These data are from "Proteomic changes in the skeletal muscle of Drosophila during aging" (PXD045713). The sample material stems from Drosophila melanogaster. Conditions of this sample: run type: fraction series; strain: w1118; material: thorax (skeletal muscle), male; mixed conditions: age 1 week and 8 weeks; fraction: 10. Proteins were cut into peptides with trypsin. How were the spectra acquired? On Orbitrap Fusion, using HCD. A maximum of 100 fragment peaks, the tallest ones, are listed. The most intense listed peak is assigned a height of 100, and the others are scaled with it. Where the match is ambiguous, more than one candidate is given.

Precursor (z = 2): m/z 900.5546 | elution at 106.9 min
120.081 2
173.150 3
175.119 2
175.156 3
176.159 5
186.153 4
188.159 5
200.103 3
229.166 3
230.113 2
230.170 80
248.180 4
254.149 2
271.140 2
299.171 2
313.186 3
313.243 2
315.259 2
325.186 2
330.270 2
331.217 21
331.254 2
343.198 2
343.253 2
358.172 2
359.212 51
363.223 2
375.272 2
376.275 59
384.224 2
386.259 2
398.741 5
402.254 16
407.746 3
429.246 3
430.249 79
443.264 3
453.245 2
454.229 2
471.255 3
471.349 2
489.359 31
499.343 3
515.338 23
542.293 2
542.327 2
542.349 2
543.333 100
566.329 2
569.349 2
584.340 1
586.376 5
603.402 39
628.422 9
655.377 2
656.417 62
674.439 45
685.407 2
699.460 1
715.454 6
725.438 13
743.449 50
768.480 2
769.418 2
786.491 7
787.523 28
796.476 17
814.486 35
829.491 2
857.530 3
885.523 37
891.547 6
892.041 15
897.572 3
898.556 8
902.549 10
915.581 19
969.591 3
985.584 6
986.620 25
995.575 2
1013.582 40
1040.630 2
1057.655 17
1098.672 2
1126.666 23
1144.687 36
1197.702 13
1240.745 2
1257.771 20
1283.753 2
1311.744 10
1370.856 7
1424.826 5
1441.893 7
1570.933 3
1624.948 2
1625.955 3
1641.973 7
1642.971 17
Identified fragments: y1 = 376.28 | y2 = 489.36 | y3 = 603.40 | y4 = 674.44 | y5 = 787.52 | y6 = 915.58 | y7 = 986.62 | y8 = 1057.66 | y9 = 1144.69 | y10 = 1257.77 | y11 = 1370.86 | y12 = 1441.89 | b1 = 359.21 | b2 = 430.25 | b3 = 543.33 | b4 = 656.42 | b5 = 743.45 | b6 = 814.49 | b7 = 885.52 | b8 = 1013.58 | b9 = 1126.67 | b10 = 1197.70 | b11 = 1311.74 | b12 = 1424.83 | y2-H2O = 471.35 | y3-NH3 = 586.38 | y6-NH3 = 898.56 | y7-NH3 = 969.59 | y8-NH3 = 1040.63 | y10-NH3 = 1240.75 | b5-H2O = 725.44 | b6-H2O = 796.48 | b8-H2O = 995.58 | a1 = 331.22 | a2 = 402.25 | a3 = 515.34 | a4 = 628.42 | a5 = 715.45 | a6 = 786.49 | a7 = 857.53 | a8 = 985.58 | a9 = 1098.67 | a11 = 1283.75 | parent-H2O(2+) = 891.55 | parent-NH3(2+) = 892.04 | internal AQ = 200.10 | internal SAA = 230.11 | internal AAQ = 271.14 | internal LAN = 299.17 | internal AQL = 313.19 | internal LSAA = 343.20 | internal SAAQ = 358.17 | internal AAQL = 384.22 | tag ion = 230.17
Sequences that fit:
* [TMT6plex]-EALLSAAQLANLK[TMT6plex] (near certain)
PTMs: a TMT 6/10/11-plex tag on the N-terminus and a TMT 6/10/11-plex tag on K13
Chemical formula: C75[13C]8H144N18[15N]2O23
Calculated mass: 1799.0922 Da
Error: +1.3 ppm
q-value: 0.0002
Observed mass: 1799.095 Da